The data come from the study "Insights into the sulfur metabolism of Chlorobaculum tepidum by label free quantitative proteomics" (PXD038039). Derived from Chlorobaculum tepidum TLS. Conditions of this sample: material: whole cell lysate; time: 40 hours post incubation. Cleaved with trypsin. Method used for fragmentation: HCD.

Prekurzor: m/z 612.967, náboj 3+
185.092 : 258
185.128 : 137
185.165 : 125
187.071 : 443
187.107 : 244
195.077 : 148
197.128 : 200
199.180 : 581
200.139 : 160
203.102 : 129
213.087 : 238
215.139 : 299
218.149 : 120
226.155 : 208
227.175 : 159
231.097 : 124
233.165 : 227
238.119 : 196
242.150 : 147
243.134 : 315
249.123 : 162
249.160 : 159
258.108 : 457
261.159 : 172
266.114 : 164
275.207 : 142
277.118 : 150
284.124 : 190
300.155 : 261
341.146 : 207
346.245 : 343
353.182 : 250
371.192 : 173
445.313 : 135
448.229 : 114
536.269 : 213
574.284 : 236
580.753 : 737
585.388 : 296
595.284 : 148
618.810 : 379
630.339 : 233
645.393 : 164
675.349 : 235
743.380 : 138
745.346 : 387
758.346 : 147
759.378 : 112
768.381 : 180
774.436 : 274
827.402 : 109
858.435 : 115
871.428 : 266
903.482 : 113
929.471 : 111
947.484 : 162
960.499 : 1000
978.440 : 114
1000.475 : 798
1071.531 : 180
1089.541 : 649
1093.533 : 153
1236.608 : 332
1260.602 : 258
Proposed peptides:
- ETAGELFEGEEEAVAKK (confident)
Chemical formula: C79H125N19O31
Calculated mass: 1835.8789 Da
Cleavages seen: 12 of 16
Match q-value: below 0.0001
Precursor neutral mass: 1835.879 Da
Stretches of unproven order: E1-T2, G4-E5, E12-A13
Peak annotations:
y2: 275.21
y3: 346.25
y4: 445.31
y6: 645.39
y7: 774.44
y8: 903.48
y9: 960.50
y10: 1089.54
y11: 1236.61
y11++: 618.81
y12++: 675.35
y14++: 768.38
b2: 231.10
y10-H2O: 1071.53
y10-H2O++: 536.27
y14-H2O++: 759.38
b2-H2O: 213.09
b3-H2O: 284.12
b4-H2O: 341.15
a2: 203.10
int. AVA: 242.15
int. AGE: 258.11
int. GEL: 300.16
int. AGEL: 371.19